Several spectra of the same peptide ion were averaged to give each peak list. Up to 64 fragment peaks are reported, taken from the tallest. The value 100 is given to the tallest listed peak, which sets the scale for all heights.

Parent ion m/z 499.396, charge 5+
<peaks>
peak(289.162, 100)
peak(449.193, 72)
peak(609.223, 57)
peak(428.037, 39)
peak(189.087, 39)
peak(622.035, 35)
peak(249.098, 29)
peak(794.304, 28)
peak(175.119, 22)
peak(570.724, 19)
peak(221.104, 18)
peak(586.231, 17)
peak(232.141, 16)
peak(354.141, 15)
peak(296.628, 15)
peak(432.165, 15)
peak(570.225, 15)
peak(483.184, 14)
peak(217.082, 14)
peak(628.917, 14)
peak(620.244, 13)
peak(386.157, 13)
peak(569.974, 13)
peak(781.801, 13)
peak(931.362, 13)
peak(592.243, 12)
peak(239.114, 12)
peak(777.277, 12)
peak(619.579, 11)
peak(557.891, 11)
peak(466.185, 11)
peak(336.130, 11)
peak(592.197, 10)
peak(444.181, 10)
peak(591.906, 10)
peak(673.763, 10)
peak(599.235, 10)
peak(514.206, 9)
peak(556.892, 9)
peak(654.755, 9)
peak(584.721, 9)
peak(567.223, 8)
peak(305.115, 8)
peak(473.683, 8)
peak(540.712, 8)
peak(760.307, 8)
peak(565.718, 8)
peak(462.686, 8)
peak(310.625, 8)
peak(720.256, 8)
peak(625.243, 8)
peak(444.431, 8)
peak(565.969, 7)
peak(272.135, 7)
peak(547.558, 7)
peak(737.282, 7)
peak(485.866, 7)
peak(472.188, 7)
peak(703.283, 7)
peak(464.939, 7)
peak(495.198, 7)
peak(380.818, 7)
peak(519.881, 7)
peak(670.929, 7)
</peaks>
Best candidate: SEHEHC[Carbamidomethyl]GHGHQHEHGQC[Carbamidomethyl]C[Carbamidomethyl]GGR
P(correct): 99%
Could also be: none
Mods: carbamidomethylation on C6, carbamidomethylation on C17 and carbamidomethylation on C18
Formula: C95H137N41O34S3
Calculated monoisotopic mass: 2491.9414 Da
Share of listed intensity explained: 62%
Cleavages seen: 15 of 20
Organism: Escherichia coli
Marked peaks: y1 at 175.119; a2 at 189.087; b2 at 217.082; y2 at 232.141; y3-NH3 at 272.135; y3 at 289.162; y5++ at 305.115; b5++ at 310.625; b3-H2O at 336.130; b3 at 354.141; y4-NH3 at 432.165; y4 at 449.193; y8++ at 466.185; b4 at 483.184; b14+++ at 567.223; b10++ at 584.721; b15+++ at 586.231; y5-NH3 at 592.197; a5 at 592.243; y10++ at 599.235; y5 at 609.223; b5 at 620.244; y16+++ at 625.243; b16+++ at 628.917; y11-NH3++ at 654.755; y17+++ at 670.929; y6-NH3 at 720.256; y6 at 737.282; y13++ at 760.307; y7-NH3 at 777.277; b13++ at 781.801; y7 at 794.304; y8 at 931.362

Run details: The analysed material came from Escherichia coli. Fragmented by HCD.